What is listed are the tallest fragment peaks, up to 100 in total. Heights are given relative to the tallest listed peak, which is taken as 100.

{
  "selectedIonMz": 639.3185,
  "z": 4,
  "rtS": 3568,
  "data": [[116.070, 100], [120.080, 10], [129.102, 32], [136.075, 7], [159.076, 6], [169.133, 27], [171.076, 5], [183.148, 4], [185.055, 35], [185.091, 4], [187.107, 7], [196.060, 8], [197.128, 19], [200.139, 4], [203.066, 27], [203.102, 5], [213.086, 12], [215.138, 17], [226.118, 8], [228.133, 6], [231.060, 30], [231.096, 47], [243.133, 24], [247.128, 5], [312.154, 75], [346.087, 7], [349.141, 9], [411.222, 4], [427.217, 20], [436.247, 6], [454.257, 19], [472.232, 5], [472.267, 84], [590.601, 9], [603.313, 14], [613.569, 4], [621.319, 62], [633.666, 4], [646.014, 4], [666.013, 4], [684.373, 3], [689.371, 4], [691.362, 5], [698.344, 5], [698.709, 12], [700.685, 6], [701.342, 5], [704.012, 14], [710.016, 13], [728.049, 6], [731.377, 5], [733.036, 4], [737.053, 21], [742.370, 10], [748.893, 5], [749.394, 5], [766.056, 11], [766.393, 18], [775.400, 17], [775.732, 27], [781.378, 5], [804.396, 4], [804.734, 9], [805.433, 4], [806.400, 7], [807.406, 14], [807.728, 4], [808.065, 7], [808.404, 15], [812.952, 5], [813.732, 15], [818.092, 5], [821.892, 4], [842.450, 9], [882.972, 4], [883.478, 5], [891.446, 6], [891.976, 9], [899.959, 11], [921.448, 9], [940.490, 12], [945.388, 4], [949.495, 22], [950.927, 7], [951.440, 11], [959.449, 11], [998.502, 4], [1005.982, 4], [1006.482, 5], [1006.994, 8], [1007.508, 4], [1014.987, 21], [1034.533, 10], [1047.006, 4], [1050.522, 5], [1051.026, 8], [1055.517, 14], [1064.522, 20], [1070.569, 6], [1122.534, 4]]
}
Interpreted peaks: 116.070 is y1 | 231.096 is y2 | 427.217 is y4 | 748.893 is y13++ | 805.433 is y14++ | 684.373 is y18+++ | 737.053 is y20+++ | 231.060 is b2 | 346.087 is b3 | 945.388 is b9 | 821.892 is b14++ | 1014.987 is b18++ | 1064.522 is b19++ | 710.016 is b19+++ | 742.370 is b20+++ | 813.732 is b22+++ | 213.086 is y2-H2O | 312.154 is y3-H2O | 1005.982 is b18-H2O++ | 1006.482 is b18-NH3++ | 1055.517 is b19-H2O++ | 203.066 is a2 | 411.222 is VPVD internal | 749.394 is y13++ isotope
Interpretation: DDDGTGQKQIWRIEGSNKVPVDP [0.99]
Modifications: none | Monoisotopic mass: 2553.2459 Da | Mass error: -0.4 ppm | Cleavages seen: 11 of 22 | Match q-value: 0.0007 | From protein: Gelsolin (GSN, P06396) | Position in protein: 440-462 | Organism: Homo sapiens | Measured neutral mass: 2553.245 Da | Order not fixed by the main ion series: G4-T5, G6-Q9, W11-E14, G15-K18

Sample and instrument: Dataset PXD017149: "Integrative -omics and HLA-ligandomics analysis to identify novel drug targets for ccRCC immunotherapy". Species sampled: Homo sapiens. Conditions of this sample: material: tumor tissue; clinical group: clear cell renal cell carcinoma; extract: HLA class II peptides (Tü39 and L243 immunoprecipitation). The peptides went into the measurement without being digested by a protease. Run on LTQ Orbitrap, fragmented with HCD.